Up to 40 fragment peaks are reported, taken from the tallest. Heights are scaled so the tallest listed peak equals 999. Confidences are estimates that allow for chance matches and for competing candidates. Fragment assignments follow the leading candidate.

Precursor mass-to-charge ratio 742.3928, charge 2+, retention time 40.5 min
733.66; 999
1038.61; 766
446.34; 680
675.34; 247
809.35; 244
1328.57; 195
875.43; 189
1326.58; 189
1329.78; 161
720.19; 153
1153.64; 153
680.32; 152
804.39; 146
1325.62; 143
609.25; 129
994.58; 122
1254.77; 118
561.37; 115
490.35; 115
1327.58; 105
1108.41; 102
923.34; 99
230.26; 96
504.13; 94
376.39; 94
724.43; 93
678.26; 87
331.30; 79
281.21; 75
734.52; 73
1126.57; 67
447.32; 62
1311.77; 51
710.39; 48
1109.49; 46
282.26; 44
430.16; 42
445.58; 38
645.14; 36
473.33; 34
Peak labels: y(1) +K[+229.1629] 376.39, y(2) +N 490.35, y(3) +A 561.37, y(4) +N 675.34, y(5) +E 804.39, y(6) +A 875.43, y(7) +Y 1038.61, y(8) +D 1153.64, b(1) +[+229.1629]-T 331.30, b(2) +D 446.34, b(3) +Y 609.25, b(4) +A 680.32, b(5) +E 809.35, b(6) +N 923.34, b(7) +A 994.58, b(8) +N 1108.41, y(2)-NH3 473.33, precursor-H2O 2+ 733.66, b(2) 13C 447.32, b(8) 13C 1109.49
Peptide: [+229.1629]-TDYAENANK[+229.1629], 0.99
Modifications: a TMT 6/10/11-plex tag on the N-terminus and a TMT 6/10/11-plex tag on K9; Elemental formula: C58[13C]8H104N14[15N]2O22; Calculated monoisotopic mass: 1482.7720 Da; Error: -0.7 ppm; Share of listed intensity explained: 71%; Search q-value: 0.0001; Organism: Mus musculus; Order not fixed by the main ion series: none

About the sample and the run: The sample derives from Mus musculus. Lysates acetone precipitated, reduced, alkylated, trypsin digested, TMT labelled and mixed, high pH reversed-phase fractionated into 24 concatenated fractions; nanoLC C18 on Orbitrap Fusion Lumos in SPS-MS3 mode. Digestion of the proteins employed trypsin. For these spectra the fragmentation method was CID. The fragment scans are low resolution (about ±0.5 m/z).